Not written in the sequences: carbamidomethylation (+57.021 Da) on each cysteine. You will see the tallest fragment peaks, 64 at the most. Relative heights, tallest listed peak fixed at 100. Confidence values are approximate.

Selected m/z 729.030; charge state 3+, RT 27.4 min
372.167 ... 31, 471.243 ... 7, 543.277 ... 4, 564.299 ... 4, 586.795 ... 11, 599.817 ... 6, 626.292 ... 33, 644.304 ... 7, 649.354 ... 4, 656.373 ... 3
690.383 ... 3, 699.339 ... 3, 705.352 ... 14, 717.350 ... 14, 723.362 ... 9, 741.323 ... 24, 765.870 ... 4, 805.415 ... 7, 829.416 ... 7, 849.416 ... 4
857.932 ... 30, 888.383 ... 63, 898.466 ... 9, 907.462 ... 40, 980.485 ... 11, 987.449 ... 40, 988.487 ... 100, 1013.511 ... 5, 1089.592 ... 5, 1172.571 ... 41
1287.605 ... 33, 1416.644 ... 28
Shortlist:
1. AHYVGKLEN[Deamidated]GKVFDSSYNR - high
Modifications: deamidation on N9
Molecular formula: C97H145N27O31
Matched intensity: 76%
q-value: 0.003
Neutral mass: 2184.068 Da
Order taken from the database: H2-Y3, K6-L7, G10-K11, S15-R19
Peak assignments: b(3) at 372.167 | b(4) at 471.243 | y(10)^2 at 586.795 | b(11)^2 at 599.817 | y(5) at 626.292 | y(11)^2 at 644.304 | b(12)^2 at 649.354 | y(18)^3 at 705.352 | parent-NH3^3 at 723.362 | y(6) at 741.323 | y(14)^2 at 829.416 | y(15)-NH3^2 at 849.416 | y(15)^2 at 857.932 | y(7) at 888.383 | b(8) at 898.466 | y(16)^2 at 907.462 | y(17)-NH3^2 at 980.485 | y(8) at 987.449 | b(9) at 1013.511 | y(10) at 1172.571 | y(11) at 1287.605 | y(12) at 1416.644

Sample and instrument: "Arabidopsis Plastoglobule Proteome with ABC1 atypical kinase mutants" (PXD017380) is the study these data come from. Species: Arabidopsis thaliana. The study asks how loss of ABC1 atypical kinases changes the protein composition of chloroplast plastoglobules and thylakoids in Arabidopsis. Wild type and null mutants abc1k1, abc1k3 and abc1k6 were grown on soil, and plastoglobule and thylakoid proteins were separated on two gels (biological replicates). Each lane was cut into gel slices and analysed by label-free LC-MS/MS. Sample details: strain: Col-0; time: 2.5 weeks growth; medium: soil, 16 hour photoperiod. Protein digestion was performed with trypsin. Instrument for these spectra: Q Exactive.